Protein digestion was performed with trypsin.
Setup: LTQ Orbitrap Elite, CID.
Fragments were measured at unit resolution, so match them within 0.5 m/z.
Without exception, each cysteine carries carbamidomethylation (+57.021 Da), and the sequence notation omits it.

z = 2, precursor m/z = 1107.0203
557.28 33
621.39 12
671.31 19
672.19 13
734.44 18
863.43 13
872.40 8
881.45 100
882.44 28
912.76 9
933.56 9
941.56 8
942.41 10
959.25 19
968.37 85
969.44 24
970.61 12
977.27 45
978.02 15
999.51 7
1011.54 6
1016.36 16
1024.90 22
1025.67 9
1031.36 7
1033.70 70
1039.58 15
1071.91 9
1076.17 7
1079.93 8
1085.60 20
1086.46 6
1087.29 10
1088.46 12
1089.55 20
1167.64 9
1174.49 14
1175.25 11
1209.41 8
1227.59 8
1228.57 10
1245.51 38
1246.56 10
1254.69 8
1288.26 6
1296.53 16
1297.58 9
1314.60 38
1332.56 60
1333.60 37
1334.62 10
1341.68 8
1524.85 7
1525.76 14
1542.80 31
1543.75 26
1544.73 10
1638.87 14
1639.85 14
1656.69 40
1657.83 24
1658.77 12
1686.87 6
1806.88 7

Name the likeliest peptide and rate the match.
{"EKEAAGGNDSSGAASPINPAGALE": 0.99}

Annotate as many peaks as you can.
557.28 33 y6
621.39 12 none
671.31 19 y7
672.19 13 none
734.44 18 none
863.43 13 y9-H2O
872.40 8 b9
881.45 100 y9
882.44 28 y9 M+1
912.76 9 none
933.56 9 none
941.56 8 b21++ or b10-H2O
942.41 10 b10-NH3
959.25 19 b10
968.37 85 y10
969.44 24 y10 M+1
970.61 12 none
977.27 45 b22++
978.02 15 none
999.51 7 none
1011.54 6 none
1016.36 16 none
1024.90 22 none
1025.67 9 none
1031.36 7 none
1033.70 70 b23++ or y23-H2O++
1039.58 15 y11
1071.91 9 none
1076.17 7 none
1079.93 8 none
1085.60 20 none
1086.46 6 none
1087.29 10 none
1088.46 12 none
1089.55 20 none
1167.64 9 y13
1174.49 14 b13
1175.25 11 none
1209.41 8 none
1227.59 8 b14-H2O
1228.57 10 b14-NH3
1245.51 38 b14
1246.56 10 b14 M+1
1254.69 8 y14
1288.26 6 none
1296.53 16 none
1297.58 9 none
1314.60 38 b15-H2O
1332.56 60 b15
1333.60 37 b15 M+1
1334.62 10 none
1341.68 8 y15
1524.85 7 b17-H2O
1525.76 14 none
1542.80 31 b17
1543.75 26 b17 M+1
1544.73 10 none
1638.87 14 none
1639.85 14 none
1656.69 40 b18
1657.83 24 b18 M+1
1658.77 12 none
1686.87 6 none
1806.88 7 b20-H2O

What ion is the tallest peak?
Peak at m/z 881.45, assigned y9: the last 9 residues (PINPAGALE), charge 1+.

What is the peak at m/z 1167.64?
m/z 1167.64 is due to y13, that is, the last 13 residues (GAASPINPAGALE), charge 1+.

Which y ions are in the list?
y6, y7, y9, y10, y11, y13, y14 and y15.

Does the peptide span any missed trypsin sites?
Yes; the enzyme missed 1, after K2.